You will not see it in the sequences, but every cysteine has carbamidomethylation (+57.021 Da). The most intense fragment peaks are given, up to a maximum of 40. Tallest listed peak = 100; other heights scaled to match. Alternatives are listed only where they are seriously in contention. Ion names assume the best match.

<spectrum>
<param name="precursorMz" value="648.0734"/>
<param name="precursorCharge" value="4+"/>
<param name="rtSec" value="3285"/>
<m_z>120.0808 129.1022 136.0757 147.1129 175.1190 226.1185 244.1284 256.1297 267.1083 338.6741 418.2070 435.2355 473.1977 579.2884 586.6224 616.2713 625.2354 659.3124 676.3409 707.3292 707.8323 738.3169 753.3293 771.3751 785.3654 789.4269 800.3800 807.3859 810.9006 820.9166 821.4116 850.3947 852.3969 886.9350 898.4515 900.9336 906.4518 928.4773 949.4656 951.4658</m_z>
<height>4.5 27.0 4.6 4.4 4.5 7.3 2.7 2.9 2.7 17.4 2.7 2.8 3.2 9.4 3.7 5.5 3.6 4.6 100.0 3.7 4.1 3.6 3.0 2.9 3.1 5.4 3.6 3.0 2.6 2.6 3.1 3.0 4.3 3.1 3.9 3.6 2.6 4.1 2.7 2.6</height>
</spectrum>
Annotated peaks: y1 +R = 175.1190; y3 +PY = 435.2355; y5 +GS = 579.2884; y6 +P = 676.3409; y6 2+ = 338.6741; y7 +I = 789.4269; y12 2+ = 707.3292; y13 2+ +K = 771.3751; y14 2+ +V = 820.9166; b4 = 473.1977; b7 +YTL = 850.3947; b8 +V = 949.4656; b15 2+ = 900.9336; y3-NH3 = 418.2070; y6-NH3 = 659.3124; internal EH = 267.1083; immonium Y = 136.0757; y12 2+ M+1 = 707.8323; y14 2+ M+1 = 821.4116
Interpretation: (+43.01)-DKGEYTLVVKWGDEHIPGSPYR
How sure: 0.90
Elemental formula: C117H173N31O36; Cleavages seen: 10 of 21; From protein: Filamin-A (FLNA, P21333); Order not fixed by the main ion series: D1-E4, Y5-L7, W11-H15, G18-S19, P20-Y21

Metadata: Species: Homo sapiens. Experimental condition: clinical group: histologically normal; time: adult; material: natural killer cells; extract: basic reversed-phase peptide fractionation; method: basic reversed-phase fractionation, LTQ Orbitrap Elite; fraction: 02. Proteolytic enzyme: trypsin. MS2 fragmentation method: HCD.